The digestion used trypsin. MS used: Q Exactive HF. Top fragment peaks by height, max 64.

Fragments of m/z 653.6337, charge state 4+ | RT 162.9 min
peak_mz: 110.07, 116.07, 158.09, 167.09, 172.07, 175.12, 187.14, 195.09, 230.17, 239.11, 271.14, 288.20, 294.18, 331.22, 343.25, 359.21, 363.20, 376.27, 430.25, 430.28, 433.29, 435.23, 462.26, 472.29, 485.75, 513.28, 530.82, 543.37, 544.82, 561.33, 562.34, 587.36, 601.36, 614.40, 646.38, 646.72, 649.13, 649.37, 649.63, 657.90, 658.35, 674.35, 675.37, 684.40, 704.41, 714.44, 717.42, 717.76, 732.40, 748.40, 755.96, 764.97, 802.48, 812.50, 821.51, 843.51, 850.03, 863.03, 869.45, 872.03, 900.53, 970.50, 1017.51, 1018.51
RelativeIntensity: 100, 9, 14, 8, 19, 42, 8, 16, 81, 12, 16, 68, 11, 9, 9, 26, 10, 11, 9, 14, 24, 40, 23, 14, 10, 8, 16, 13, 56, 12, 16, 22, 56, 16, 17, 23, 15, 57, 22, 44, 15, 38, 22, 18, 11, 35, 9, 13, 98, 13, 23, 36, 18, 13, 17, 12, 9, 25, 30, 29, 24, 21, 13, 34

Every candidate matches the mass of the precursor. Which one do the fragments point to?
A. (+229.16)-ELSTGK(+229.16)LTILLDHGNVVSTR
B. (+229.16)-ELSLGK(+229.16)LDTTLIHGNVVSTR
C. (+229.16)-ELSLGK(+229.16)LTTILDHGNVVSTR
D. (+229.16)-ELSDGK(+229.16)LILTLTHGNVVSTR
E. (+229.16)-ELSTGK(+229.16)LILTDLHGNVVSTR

D
b and y ion matches: 14 for A, 16 for B, 14 for C, 23 for D and 14 for E.

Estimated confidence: 99%
Peaks accounted for:
110.07  imm(H)
158.09  y1-NH3
167.09  int(HG-CO)
172.07  int(GN)
175.12  y1
195.09  int(HG)
230.17  whole tag
239.11  int(TH)
271.14  int(GNV)
331.22  a1
359.21  b1
363.20  y3
435.23  y8++
462.26  y4
472.29  b2
485.75  y9++
544.82  b6++
561.33  y5
601.36  b7++
646.38  b14+++
646.72  y16+++
649.13  prec-H2O++++
657.90  b8++
658.35  y6-NH3
674.35  b4
684.40  b15+++
714.44  b9++
717.42  b16+++
717.76  b16+++ iso1
732.40  y7
755.96  b10-H2O++
764.97  b10++
812.50  b11-H2O++
821.51  b11++
863.03  b12-H2O++
869.45  y8
872.03  b12++
970.50  y9